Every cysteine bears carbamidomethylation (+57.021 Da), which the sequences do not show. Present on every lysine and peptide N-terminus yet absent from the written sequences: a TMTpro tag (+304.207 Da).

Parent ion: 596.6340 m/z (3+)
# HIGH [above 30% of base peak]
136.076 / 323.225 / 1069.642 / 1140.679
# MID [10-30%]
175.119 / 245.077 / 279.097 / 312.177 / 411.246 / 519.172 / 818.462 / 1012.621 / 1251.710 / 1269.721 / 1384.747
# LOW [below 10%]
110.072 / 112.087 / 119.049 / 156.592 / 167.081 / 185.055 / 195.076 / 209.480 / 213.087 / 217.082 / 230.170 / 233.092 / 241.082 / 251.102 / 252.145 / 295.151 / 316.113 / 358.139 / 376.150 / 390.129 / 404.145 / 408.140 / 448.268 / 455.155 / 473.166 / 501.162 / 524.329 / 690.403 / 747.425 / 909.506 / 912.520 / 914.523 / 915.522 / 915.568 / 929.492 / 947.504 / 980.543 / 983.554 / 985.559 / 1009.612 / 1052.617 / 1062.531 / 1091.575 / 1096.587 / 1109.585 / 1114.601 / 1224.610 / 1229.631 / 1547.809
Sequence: DEYEEAGPS(-h2o)IVHR - high
Mods: dehydration on S9
Elemental formula: C72[13C]7H119N19[15N]2O26
Calculated monoisotopic mass: 1786.8811 Da
Precursor mass error: -0.5 ppm
Intensity explained: 31%
Species: Python bivittatus
Annotation:
175.12: y1
312.18: y2
156.59: y2^2
411.25: y3
524.33: y4
690.40: y6
747.43: y7
818.46: y8
947.50: y9
295.15: y2-NH3
929.49: y9-H2O
110.07: immonium H
112.09: immonium R-NH3
136.08: immonium Y

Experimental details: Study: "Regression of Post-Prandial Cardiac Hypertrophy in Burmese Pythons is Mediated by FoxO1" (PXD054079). The origin of the sample is Python bivittatus. Experimental condition: material: heart ventricle tissue; mixed: pooled feeding timepoints (TMT multiplex). Protease used: trypsin. Mass spectrometer: Q Exactive HF-X. The peak lists were processed by MaxQuant, which moves fragments of known charge to their 1+ m/z.